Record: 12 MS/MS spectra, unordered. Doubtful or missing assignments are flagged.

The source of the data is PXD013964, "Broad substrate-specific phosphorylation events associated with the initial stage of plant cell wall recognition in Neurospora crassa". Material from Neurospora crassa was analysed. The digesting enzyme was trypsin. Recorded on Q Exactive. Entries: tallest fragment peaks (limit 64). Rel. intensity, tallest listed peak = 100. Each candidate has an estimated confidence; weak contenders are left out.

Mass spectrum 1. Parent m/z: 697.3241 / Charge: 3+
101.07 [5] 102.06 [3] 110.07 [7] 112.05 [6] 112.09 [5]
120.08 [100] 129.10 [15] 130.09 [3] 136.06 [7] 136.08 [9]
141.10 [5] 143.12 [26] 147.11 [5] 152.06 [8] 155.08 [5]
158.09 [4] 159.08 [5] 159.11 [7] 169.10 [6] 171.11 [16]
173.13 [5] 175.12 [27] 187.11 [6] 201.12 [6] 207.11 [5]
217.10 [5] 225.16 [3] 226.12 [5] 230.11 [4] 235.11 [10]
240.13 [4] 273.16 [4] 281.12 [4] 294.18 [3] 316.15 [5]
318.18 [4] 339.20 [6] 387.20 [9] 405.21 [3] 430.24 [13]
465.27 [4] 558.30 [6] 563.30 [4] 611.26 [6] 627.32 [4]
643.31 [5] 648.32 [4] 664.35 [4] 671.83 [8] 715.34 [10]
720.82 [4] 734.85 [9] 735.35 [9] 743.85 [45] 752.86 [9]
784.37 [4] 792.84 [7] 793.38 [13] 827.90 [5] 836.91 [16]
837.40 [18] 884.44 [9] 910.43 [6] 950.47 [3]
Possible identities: {"GLFSVGSGGSSS(ph)PSRSQPASR isolated at M+2": "less likely, 35%", "GLFSVGSGGSSSPSRS(ph)QPASR isolated at M+2": "less likely, 30%", "GLFSVGSGGSSSPS(ph)RSQPASR isolated at M+2": "less likely, 15%", "GLFSVGSGGS(ph)SSPSRSQPASR isolated at M+2": "less likely, 10%"}
Localization is not certain.
Taxon: Neurospora crassa
Fragment annotation for the first candidate: immonium Q at 101.07, immonium R-NH3 at 112.09, immonium F at 120.08, internal-PA-CO at 141.10, a2 at 143.12, y1-NH3 at 158.09, internal-AS at 159.08, internal-SV-CO at 159.11, internal-PA at 169.10, b2 at 171.11, y1 at 175.12, internal-SV at 187.11, y4-NH3^2 at 207.11, internal-FS-H2O at 217.10, internal-QP at 226.12, internal-FS at 235.11, b3 at 318.18, b4-H2O at 387.20, b4 at 405.21, y4 at 430.24, y5 at 558.30, y11-H2O^2 at 611.26, y6-H2O at 627.32, y13-H3PO4^2 at 643.31, y14-H3PO4^2 at 671.83, y15-H3PO4^2 at 715.34, y14^2 at 720.82, y16-H3PO4^2 at 743.85, y16^2 at 792.84, y17-H3PO4^2 at 793.38, y18-H3PO4^2 at 836.91, y18-H3PO4^2 M+1 at 837.40, y19-H3PO4^2 at 910.43

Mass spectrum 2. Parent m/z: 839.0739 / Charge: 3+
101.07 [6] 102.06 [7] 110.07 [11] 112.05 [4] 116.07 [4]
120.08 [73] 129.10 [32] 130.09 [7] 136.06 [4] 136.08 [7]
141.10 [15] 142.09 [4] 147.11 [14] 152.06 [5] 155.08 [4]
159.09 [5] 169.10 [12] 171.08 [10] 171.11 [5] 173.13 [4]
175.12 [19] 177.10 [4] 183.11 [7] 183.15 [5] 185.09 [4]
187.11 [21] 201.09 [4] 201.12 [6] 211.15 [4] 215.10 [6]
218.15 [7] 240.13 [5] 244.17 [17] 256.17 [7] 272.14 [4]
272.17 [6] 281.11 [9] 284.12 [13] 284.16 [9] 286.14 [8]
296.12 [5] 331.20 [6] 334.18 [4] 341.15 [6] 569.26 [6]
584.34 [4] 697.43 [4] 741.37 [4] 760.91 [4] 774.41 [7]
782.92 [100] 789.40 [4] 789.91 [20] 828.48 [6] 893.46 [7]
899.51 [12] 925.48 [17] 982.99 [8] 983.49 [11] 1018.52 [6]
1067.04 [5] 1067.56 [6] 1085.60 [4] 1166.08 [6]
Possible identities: {"IST(ph)PADGLDPFTLGRPQTSTGFR isolated at M+1": "more likely than not, 80%", "IS(ph)TPADGLDPFTLGRPQTSTGFR isolated at M+1": "less likely, 10%"}
Localization is not certain.
Taxon: Neurospora crassa
Fragment annotation for the first candidate: immonium Q at 101.07, immonium F at 120.08, internal-PA-CO at 141.10, internal-PA at 169.10, internal-GL at 171.11, a2 at 173.13, y1 at 175.12, b2-H2O at 183.11, b2 at 201.12, internal-PAD at 284.12, b3-H3PO4 at 284.16, internal-DGL at 286.14, internal-PADGLD at 569.26, y14^2 at 782.92, y8 at 893.46, y17^2 at 925.48, y18^2 at 982.99, y18^2 M+1 at 983.49, y19^2 at 1018.52, y20^2 at 1067.04

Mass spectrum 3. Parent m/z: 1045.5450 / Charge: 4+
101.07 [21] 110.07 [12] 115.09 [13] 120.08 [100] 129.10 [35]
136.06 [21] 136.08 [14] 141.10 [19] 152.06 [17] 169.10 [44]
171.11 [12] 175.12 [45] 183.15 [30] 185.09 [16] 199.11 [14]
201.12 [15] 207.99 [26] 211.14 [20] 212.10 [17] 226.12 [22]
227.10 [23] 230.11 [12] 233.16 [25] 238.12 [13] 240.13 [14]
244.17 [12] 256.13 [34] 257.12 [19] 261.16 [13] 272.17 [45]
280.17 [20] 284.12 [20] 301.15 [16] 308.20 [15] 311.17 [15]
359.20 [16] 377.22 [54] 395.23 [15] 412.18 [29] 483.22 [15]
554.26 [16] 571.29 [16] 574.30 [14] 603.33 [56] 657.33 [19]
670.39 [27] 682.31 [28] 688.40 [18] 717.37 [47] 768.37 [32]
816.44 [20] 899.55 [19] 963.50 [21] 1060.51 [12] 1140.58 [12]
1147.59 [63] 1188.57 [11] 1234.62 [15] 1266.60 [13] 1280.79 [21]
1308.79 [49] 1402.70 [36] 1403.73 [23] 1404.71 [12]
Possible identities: {"FIQQLIRPNVVPEGQAAQPPLS(ph)PITPASPSFVNPFSPR isolated at M+2": "about even, 55%", "FIQQLIRPNVVPEGQAAQPPLSPIT(ph)PASPSFVNPFSPR isolated at M+2": "less likely, 20%", "FIQQLIRPNVVPEGQAAQ(deam)PPLS(ph)PITPASPSFVNPFSPR isolated at M+1": "less likely, 5%", "FIQQLIRPNVVPEGQ(deam)AAQPPLS(ph)PITPASPSFVNPFSPR isolated at M+1": "less likely, 5%"}
Taxon: Neurospora crassa
Fragment annotation for the first candidate: immonium Q at 101.07, immonium F at 120.08, y1 at 175.12, a2 at 233.16, internal-PAS-H2O at 238.12, internal-PAS at 256.13, internal-GQA at 257.12, b2 at 261.16, y2 at 272.17, internal-PEG at 284.12, internal-PPL at 308.20, internal-PNV at 311.17, y3 at 359.20, internal-PEGQ at 412.18, internal-PEGQA at 483.22, internal-PEGQAA at 554.26, y10^2 at 574.30, y5 at 603.33, y6 at 717.37, y7 at 816.44, b7 at 899.55, y8 at 963.50, y10 at 1147.59, y11 at 1234.62, a11 at 1280.79, b11 at 1308.79, y13 at 1402.70

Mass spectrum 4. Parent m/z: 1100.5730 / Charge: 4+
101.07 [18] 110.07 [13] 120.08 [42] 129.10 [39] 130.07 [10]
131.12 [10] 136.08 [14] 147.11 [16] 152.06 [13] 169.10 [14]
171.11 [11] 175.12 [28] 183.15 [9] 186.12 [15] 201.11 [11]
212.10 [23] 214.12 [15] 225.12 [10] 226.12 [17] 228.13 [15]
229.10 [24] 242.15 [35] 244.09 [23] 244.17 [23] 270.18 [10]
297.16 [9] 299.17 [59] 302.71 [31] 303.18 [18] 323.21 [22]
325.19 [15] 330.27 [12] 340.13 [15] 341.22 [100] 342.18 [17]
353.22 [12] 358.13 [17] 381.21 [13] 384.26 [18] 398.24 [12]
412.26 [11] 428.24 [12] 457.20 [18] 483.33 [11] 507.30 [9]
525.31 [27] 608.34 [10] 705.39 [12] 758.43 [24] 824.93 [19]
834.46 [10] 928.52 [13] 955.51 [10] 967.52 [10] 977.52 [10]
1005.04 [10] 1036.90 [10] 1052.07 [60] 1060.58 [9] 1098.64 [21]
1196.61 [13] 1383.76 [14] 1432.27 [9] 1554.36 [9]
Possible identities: {"LQGLVNENVQPMLPNLSELGAKPPQRPVT(ph)PPKAPT(ph)PSPPK isolated at M+2": "more likely than not, 75%", "LQGLVNENVQPMLPNLSELGAKPPQRPVT(ph)PPKAPTPS(ph)PPK isolated at M+2": "less likely, 5%"}
Localization is not certain.
Taxon: Neurospora crassa
Fragment annotation for the first candidate: immonium Q at 101.07, y1-H2O at 129.10, y1 at 147.11, y3^2 at 171.11, b2-NH3 at 225.12, b2 at 242.15, y2 at 244.17, internal-GLV at 270.18, b3 at 299.17, y3-H2O at 323.21, internal-VQP at 325.19, y3 at 341.22, a4 at 384.26, internal-QGLV at 398.24, b4 at 412.26, internal-VNEN at 457.20, y5-H2O at 507.30, y5 at 525.31, b6-NH3 at 608.34, y7-H3PO4 at 705.39, b9 at 967.52, y18-H3PO4^2 at 977.52, y11-H3PO4 at 1098.64, y11 at 1196.61, y27-H3PO4^2 at 1432.27

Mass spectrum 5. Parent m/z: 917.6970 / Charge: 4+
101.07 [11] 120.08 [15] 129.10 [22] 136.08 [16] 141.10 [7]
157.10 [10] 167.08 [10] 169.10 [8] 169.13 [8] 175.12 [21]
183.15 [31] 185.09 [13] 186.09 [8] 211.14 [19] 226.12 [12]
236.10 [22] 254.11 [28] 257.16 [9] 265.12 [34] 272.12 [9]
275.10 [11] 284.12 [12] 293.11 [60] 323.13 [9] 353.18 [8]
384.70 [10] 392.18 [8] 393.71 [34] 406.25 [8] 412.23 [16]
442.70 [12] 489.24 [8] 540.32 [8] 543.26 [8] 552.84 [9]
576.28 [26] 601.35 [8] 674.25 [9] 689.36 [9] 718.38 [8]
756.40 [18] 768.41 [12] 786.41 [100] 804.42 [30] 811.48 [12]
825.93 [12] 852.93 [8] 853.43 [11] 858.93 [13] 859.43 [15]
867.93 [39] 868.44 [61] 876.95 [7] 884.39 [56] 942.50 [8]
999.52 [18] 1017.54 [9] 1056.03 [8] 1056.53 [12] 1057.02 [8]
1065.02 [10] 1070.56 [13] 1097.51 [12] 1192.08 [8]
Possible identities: {"EYVPGEKKPLAQQQETSQSPSSVAGGVPLS(ph)GTSSR isolated at M+1": "less likely, 35%", "EYVPGEKKPLAQQQETSQSPSSVAGGVPLSGT(ph)SSR isolated at M+1": "less likely, 20%", "EYVPGEKKPLAQQQETSQSPSSVAGGVPLSGTSS(ph)R isolated at M+1": "less likely, 15%", "EYVPGEKKPLAQQQETSQSPSSVAGGVPLSGTS(ph)SR isolated at M+1": "less likely, 15%"}
Localization is not certain.
Taxon: Neurospora crassa
Fragment annotation for the first candidate: immonium Q at 101.07, internal-GV-CO at 129.10, immonium Y at 136.08, internal-GV at 157.10, internal-SP-H2O at 167.08, y1 at 175.12, internal-PL-CO at 183.15, internal-SP at 185.09, internal-AGG at 186.09, internal-PL at 211.14, internal-SPS-H2O at 254.11, a2 at 265.12, internal-SPS at 272.12, b2-H2O at 275.10, internal-PGE at 284.12, b2 at 293.11, b3 at 392.18, y8-H3PO4^2 at 393.71, y8^2 at 442.70, y6-H3PO4 at 576.28, y6 at 674.25, y7-H3PO4 at 689.36, y8-H3PO4 at 786.41, y8 at 884.39, y10-H3PO4 at 942.50, y11-H3PO4 at 999.52, b19-H2O^2 at 1056.03, b19-H2O^2 M+1 at 1056.53, b19^2 at 1065.02, y12-H3PO4 at 1070.56, b22-NH3^2 at 1192.08

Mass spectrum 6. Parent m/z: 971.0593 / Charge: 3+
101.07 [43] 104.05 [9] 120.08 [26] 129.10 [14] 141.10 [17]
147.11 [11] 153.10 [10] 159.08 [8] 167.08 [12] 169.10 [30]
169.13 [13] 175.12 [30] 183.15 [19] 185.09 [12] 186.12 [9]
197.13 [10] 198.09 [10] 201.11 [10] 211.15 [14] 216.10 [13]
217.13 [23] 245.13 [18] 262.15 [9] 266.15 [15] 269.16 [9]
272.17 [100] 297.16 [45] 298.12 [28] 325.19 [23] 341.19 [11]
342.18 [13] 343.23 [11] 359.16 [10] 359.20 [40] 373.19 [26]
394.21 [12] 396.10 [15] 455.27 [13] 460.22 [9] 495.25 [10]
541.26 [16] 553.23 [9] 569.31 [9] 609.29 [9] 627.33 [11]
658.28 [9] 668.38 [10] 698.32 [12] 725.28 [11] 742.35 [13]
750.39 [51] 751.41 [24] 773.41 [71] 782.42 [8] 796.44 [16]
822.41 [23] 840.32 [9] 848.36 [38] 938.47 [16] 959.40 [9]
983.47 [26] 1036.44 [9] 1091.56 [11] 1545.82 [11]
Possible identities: {"MSPLNTDSSPFQSSPMS(ph)PVDNATS(ph)PR isolated at M+1": "about even, 40%", "MSPLNTDSSPFQSS(ph)PMSPVDNATS(ph)PR isolated at M+1": "less likely, 10%", "MS(ph)PLNTDSSPFQSSPMSPVDNATS(ph)PR isolated at M+1": "less likely, 10%", "MSPLNTDSSPFQSSPMS(ph)PVDNAT(ph)SPR isolated at M+1": "less likely, 5%"}
Localization is not certain.
Fragment annotation for the first candidate: immonium Q at 101.07, immonium M at 104.05, immonium F at 120.08, y1 at 175.12, y2 at 272.17, b3-H2O at 298.12, internal-PLN at 325.19, y3-H3PO4 at 341.19, internal-PFQ at 373.19, internal-PMS(ph) at 396.10, internal-SPFQ at 460.22, internal-PLNTD at 541.26, y10-H3PO4^2 at 553.23, y6-H3PO4 at 627.33, y7-H3PO4 at 742.35, y7 at 840.32, y9-H3PO4 at 938.47, y9 at 1036.44

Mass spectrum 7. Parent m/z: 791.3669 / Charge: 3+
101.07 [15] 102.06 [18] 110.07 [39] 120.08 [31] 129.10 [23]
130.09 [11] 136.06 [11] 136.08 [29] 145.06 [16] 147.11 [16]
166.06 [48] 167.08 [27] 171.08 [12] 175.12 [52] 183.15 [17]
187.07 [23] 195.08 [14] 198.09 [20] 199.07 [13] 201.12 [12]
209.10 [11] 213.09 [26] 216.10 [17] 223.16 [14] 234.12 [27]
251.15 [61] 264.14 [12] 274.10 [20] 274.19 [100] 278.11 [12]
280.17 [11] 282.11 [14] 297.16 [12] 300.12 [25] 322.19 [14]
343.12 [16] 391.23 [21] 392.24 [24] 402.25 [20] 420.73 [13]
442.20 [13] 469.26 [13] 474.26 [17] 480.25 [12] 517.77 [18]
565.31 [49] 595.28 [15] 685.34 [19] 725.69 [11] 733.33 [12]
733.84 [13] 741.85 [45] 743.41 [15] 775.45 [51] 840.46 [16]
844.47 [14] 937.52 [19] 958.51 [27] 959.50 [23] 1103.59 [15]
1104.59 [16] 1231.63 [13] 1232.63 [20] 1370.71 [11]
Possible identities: {"SGESVGTGEVPDSLNS(ph)PIYQVR isolated at M+1": "highly likely, 85%"}
Calculated monoisotopic mass: 2370.0741 Da; Backbone bonds with an ion: 7 of 21; Taxon: Neurospora crassa
Fragment annotation: immonium Q at 101.07, immonium E at 102.06, immonium Y at 136.08, b2 at 145.06, y1 at 175.12, internal-GTG-H2O at 198.09, internal-GTG at 216.10, b3 at 274.10, y2 at 274.19, internal-PDS-H2O at 282.11, internal-PDS at 300.12, b4-H2O at 343.12, y3 at 402.25, b5-H2O at 442.20, y4 at 565.31, y6 at 775.45, y7-H3PO4 at 844.47, y8-H3PO4 at 958.51, y12-H3PO4 at 1370.71

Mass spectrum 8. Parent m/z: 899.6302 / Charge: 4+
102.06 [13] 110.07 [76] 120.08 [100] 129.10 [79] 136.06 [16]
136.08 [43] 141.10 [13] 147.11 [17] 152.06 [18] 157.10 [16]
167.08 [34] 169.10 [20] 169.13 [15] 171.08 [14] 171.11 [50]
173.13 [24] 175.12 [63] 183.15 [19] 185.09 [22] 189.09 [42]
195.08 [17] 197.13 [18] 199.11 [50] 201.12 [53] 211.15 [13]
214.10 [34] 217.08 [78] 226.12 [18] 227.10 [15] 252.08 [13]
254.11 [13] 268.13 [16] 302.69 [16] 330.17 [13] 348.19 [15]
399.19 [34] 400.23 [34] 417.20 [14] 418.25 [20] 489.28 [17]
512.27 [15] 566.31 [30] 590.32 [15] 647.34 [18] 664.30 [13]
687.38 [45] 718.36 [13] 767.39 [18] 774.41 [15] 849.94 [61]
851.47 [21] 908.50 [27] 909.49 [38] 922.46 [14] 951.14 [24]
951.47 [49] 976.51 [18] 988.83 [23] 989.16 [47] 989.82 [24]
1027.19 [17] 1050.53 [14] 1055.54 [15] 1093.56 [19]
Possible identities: {"TPSS(ph)PSLNHDFFSDMSTHTNNSSTM(ox)SPTAGSVR isolated at M+2": "less likely, 20%", "TPSSPS(ph)LNHDFFSDMSTHTNNSSTM(ox)SPTAGSVR isolated at M+2": "less likely, 10%", "TPS(ph)SPSLNHDFFSDMSTHTNNSSTM(ox)SPTAGSVR isolated at M+2": "less likely, 5%", "TPSSPSLNHDFFS(ph)DMSTHTNNSSTM(ox)SPTAGSVR isolated at M+2": "less likely, 5%"}
Localization is not certain.
Fragment annotation for the first candidate: immonium H at 110.07, immonium F at 120.08, a2 at 171.11, y1 at 175.12, b2 at 199.11, b3-H2O at 268.13, y4-H2O at 400.23, y5 at 489.28, y6 at 590.32, y7 at 687.38, y8 at 774.41

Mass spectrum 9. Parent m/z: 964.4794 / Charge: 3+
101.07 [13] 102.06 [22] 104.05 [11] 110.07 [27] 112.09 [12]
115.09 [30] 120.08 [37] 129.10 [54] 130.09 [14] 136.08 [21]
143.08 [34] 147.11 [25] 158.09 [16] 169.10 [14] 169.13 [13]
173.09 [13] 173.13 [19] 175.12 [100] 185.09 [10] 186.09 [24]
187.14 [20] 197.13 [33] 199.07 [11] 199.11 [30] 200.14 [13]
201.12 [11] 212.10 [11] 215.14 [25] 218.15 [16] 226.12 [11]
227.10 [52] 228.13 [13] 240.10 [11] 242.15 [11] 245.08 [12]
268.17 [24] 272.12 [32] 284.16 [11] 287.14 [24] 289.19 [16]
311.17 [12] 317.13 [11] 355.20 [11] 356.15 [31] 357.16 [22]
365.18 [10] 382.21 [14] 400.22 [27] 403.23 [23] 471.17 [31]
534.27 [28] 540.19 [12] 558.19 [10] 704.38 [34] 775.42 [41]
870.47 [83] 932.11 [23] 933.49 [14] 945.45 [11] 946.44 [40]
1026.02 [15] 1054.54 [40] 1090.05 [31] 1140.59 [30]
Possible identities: {"LTANLTAGGGAGS(ph)PPRQPYSTSTISLHR isolated at M+1": "highly likely, 90%"}
Calculated monoisotopic mass: 2889.4134 Da; Backbone bonds with an ion: 5 of 27; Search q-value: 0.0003; Taxon: Neurospora crassa
Fragment annotation: immonium Q at 101.07, immonium H at 110.07, immonium R-NH3 at 112.09, immonium Y at 136.08, y1-NH3 at 158.09, y1 at 175.12, internal-AGG at 186.09, a2 at 187.14, b2-H2O at 197.13, b2 at 215.14, b3-H2O at 268.17, internal-TAN at 287.14, y6-NH3^2 at 355.20, b4-H2O at 382.21, b4 at 400.22, y15^2 at 870.47, y17-H3PO4^2 at 933.49, b19^2 at 945.45, y20-H3PO4^2 at 1026.02, y21-H3PO4^2 at 1054.54, y22-H3PO4^2 at 1090.05, y23-H3PO4^2 at 1140.59

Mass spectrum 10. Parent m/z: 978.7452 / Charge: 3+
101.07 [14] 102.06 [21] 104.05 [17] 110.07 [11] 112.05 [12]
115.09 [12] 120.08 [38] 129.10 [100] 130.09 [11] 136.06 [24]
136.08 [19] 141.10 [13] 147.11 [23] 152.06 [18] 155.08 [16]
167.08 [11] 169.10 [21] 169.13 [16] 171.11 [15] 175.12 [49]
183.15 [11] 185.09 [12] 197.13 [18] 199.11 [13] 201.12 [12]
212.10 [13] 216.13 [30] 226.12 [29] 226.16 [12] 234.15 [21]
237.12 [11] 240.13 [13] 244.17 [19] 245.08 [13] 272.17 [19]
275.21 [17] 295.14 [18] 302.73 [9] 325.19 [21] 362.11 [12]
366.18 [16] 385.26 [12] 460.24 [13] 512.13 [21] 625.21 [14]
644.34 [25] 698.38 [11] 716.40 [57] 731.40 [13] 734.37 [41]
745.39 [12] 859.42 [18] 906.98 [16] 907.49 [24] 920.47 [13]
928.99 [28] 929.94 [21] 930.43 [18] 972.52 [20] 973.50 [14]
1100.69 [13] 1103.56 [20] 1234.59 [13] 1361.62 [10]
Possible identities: {"SKT(ph)AVSEDEDVEMADASDEQPQTDKK isolated at M+1": "less likely, 30%", "SKTAVS(ph)EDEDVEMADASDEQPQTDKK isolated at M+1": "less likely, 25%"}
Localization is not certain.
Fragment annotation for the first candidate: immonium Q at 101.07, immonium E at 102.06, immonium M at 104.05, y1-H2O at 129.10, y1-NH3 at 130.09, y1 at 147.11, b2-NH3 at 199.11, b2 at 216.13, y2 at 275.21, y6 at 716.40, y8 at 973.50, y12 at 1361.62

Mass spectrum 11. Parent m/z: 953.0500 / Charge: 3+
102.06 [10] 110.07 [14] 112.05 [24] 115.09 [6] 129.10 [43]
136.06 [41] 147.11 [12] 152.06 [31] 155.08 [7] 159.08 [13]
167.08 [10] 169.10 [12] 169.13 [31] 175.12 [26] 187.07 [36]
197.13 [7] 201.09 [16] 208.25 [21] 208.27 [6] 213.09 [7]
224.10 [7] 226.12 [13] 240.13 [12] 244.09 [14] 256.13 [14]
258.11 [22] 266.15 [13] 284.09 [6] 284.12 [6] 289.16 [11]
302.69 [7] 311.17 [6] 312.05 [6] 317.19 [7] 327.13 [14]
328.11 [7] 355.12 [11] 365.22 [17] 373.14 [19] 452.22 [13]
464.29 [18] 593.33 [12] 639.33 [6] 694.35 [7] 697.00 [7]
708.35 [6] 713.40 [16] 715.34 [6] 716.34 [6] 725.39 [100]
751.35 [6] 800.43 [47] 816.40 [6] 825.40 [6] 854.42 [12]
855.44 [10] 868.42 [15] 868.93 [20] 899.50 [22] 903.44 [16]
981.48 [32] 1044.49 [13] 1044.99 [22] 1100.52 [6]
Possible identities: {"ADGEAEGS(ph)PESSASGS(ph)GPSHVSGPEIAAR isolated at M+1": "about even, 50%", "ADGEAEGS(ph)PESSASGSGPS(ph)HVSGPEIAAR isolated at M+1": "less likely, 10%", "ADGEAEGS(ph)PESSAS(ph)GSGPSHVSGPEIAAR isolated at M+1": "less likely, 10%", "ADGEAEGS(ph)PESS(ph)ASGSGPSHVSGPEIAAR isolated at M+1": "less likely, 10%"}
Localization is not certain.
Fragment annotation for the first candidate: immonium E at 102.06, immonium H at 110.07, a2 at 159.08, y1 at 175.12, b2 at 187.07, b3 at 244.09, internal-GEA at 258.11, internal-GPE at 284.12, y3 at 317.19, b4-H2O at 355.12, b4 at 373.14, y13^2 at 639.33, y7 at 713.40, y15^2 at 751.35, y8 at 800.43, y19-H3PO4^2 at 868.42, y19-H3PO4^2 M+1 at 868.93, y9 at 899.50, y21-H3PO4^2 at 981.48

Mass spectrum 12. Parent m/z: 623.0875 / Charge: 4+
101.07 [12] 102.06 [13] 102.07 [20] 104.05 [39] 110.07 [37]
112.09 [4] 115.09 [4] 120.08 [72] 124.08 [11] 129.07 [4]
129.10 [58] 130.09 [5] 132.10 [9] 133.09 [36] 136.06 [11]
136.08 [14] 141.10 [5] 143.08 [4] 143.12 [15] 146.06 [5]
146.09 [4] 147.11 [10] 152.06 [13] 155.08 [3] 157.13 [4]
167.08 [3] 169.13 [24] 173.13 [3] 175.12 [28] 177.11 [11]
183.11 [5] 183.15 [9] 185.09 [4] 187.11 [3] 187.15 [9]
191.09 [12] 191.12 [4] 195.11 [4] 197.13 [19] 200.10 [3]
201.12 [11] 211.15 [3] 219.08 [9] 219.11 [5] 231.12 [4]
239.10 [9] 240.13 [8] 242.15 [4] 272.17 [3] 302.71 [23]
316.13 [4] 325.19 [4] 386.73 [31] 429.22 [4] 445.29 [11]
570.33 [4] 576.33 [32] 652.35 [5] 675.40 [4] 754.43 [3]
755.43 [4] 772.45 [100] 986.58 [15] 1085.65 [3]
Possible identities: {"MSNPSMIKEIQAAVTIPVMAKAR isolated at M+3": "about even, 50%", "MSN(deam)PSMIKEIQAAVTIPVMAKAR isolated at M+2": "less likely, 30%", "MSNPSMIKEIQ(deam)AAVTIPVMAKAR isolated at M+2": "less likely, 5%"}
The 1 Da shift has two readings: isotope or deamidation.
Taxon: Neurospora crassa
Fragment annotation for the first candidate: immonium Q at 101.07, immonium E at 102.06, immonium M at 104.05, immonium R-NH3 at 112.09, y1 at 175.12, a2 at 191.09, b2 at 219.08, internal-AAV at 242.15, internal-PSM at 316.13, y7^2 at 386.73, internal-PSMI at 429.22, y4 at 445.29, y5 at 576.33, y6 at 675.40, y7-NH3 at 755.43, y7 at 772.45, y9 at 986.58, y10 at 1085.65